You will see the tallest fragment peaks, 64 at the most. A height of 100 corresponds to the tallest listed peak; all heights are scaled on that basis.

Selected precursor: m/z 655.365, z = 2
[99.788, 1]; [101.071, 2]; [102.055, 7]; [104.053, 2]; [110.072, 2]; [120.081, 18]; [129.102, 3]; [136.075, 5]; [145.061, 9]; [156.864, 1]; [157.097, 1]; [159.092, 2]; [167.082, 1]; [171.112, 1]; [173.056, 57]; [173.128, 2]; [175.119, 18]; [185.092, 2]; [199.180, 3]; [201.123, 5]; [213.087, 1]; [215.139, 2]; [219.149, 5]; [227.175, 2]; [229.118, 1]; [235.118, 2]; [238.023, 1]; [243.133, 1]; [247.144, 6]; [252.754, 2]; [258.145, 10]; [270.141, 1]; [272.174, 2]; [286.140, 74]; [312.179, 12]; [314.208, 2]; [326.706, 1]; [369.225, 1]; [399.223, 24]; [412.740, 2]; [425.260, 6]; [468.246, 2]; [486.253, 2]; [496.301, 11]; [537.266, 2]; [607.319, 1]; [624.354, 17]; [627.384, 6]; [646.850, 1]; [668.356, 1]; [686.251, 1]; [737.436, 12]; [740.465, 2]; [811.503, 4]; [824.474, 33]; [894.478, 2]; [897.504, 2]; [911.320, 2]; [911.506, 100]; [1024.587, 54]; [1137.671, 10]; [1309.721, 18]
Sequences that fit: {"[Carbamyl]-EILSSLQALHR": 0.90}
Formula: C56H96N18O18
Calculated mass: 1308.7150 Da
Intensity explained: 85%
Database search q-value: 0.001
Protein's organism: Nematostella vectensis
Neutral mass: 1308.715 Da
Fragment matches: 101.071 is Q immonium, 102.055 is E immonium, 110.072 is H immonium, 145.061 is a(1), 173.056 is b(1), 173.128 is internal-LS-CO, 175.119 is y(1), 199.180 is internal-IL-CO, 201.123 is internal-LS, 227.175 is internal-IL, 258.145 is a(2), 286.140 is b(2), 312.179 is y(2), 314.208 is internal-ILS, 369.225 is y(6)++, 399.223 is b(3), 412.740 is y(7)++, 425.260 is y(3), 468.246 is b(4)-H2O, 486.253 is b(4), 496.301 is y(4), 624.354 is y(5), 646.850 is prec-NH3++, 668.356 is b(6)-H2O, 737.436 is y(6), 824.474 is y(7), 894.478 is y(8)-NH3, 911.506 is y(8), 1024.587 is y(9), 1137.671 is y(10), 1309.721 is prec

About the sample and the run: The sample analysed here came from Nematostella vectensis. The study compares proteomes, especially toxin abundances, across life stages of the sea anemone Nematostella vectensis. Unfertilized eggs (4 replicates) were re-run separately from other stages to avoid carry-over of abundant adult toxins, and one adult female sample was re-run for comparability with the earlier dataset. The proteins underwent trypsin digestion. Data were collected on Q Exactive. These are deconvoluted peaks, so an ion of higher charge, the precursor included, can appear at its 1+ m/z.